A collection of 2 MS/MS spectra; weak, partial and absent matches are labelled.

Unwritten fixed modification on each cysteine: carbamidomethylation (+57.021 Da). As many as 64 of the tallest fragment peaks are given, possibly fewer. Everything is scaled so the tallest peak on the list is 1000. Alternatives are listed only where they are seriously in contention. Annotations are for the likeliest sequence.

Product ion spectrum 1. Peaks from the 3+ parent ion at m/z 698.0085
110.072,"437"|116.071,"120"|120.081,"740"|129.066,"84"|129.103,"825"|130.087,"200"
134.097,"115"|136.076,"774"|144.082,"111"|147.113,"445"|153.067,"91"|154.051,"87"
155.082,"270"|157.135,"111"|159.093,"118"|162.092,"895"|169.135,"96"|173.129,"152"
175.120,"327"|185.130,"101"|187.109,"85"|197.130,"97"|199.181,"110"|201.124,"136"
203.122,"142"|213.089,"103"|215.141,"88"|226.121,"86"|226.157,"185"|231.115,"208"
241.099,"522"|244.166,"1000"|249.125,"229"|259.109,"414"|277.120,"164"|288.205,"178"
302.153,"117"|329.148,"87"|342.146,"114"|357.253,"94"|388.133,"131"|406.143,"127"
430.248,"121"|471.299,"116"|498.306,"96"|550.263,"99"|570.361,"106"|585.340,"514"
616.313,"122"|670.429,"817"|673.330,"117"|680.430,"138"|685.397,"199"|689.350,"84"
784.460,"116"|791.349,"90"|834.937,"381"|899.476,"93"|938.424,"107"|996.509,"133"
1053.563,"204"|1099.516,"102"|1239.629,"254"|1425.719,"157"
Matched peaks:
F immonium: 120.081
y1-H2O: 129.103
y1-NH3: 130.087
y1: 147.113
a1: 162.092
y2-H2O: 226.157
y2: 244.166
a2: 249.125
b2-H2O: 259.109
b2: 277.120
int PGF: 302.153
int DVN: 329.148
y3: 357.253
b3-H2O: 406.143
int PGFK: 430.248
y4: 471.299
y5: 570.361
int PGFKGE: 616.313
y6: 685.397
y7: 784.460
y16++: 834.937
y8: 899.476
y10: 1053.563
y12: 1239.629
Candidates:
  [Acetyl]-FSM[Oxidation]PGFKGEGPDVDVNLPK, probability 90%
Molecular formula: C94H142N22O30S | Monoisotopic mass: 2090.9983 Da | Backbone bonds with an ion: 12 of 18 | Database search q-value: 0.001 | From protein: Neuroblast differentiation-associated protein AHNAK (AHNAK, Q09666)

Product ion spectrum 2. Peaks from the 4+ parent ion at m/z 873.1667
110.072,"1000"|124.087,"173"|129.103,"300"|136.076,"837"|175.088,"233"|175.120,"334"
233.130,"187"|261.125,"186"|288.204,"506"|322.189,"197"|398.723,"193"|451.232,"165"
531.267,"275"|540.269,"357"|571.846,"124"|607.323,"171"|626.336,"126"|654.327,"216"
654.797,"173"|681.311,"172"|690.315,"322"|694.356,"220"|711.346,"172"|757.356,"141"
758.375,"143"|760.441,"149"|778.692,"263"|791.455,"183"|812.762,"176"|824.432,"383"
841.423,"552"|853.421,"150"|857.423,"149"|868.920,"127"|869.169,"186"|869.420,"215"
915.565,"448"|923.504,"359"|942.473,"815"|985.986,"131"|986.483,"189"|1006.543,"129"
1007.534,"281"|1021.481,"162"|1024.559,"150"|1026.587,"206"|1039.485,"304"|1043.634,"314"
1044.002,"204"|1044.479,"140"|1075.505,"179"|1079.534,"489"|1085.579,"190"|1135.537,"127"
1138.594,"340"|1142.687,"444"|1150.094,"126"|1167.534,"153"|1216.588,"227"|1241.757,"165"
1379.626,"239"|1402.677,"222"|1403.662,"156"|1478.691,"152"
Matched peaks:
H immonium: 110.072
Y immonium: 136.076
y1: 175.120
a2: 233.130
b2: 261.125
y2: 288.204
y8-H2O++: 531.267
y8++: 540.269
y5: 694.356
y11++: 758.375
y6: 841.423
parent-NH3++++: 868.920
parent-NH3++++ isotope: 869.169
parent-NH3++++ 2nd isotope: 869.420
b8: 923.504
y7: 942.473
b9-H2O: 1006.543
b9: 1024.559
y24+++: 1039.485
y8: 1079.534
b10: 1138.594
y17-H2O++: 1167.534
y9: 1216.588
y10: 1402.677
Candidates:
  YPIEHGIITNW[Dioxidation]DDMEKIWHHTFYNELR, probability 45%
  YPIEHGIITNWDDM[Dioxidation]EKIWHHTFYNELR, probability 40%

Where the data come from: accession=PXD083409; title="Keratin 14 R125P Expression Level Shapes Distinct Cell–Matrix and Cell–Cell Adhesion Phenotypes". Species: Homo sapiens. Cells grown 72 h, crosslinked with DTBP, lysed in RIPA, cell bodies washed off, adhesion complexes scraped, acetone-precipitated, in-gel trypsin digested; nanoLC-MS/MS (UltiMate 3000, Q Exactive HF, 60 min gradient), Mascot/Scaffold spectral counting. Recorded for this sample: material: integrin adhesion complexes from keratinocytes; time: 72 h culture; extract: DTBP-crosslinked integrin adhesion complex isolation, in-gel trypsin digestion. Proteins were proteolysed with trypsin. Instrument for these spectra: Q Exactive HF.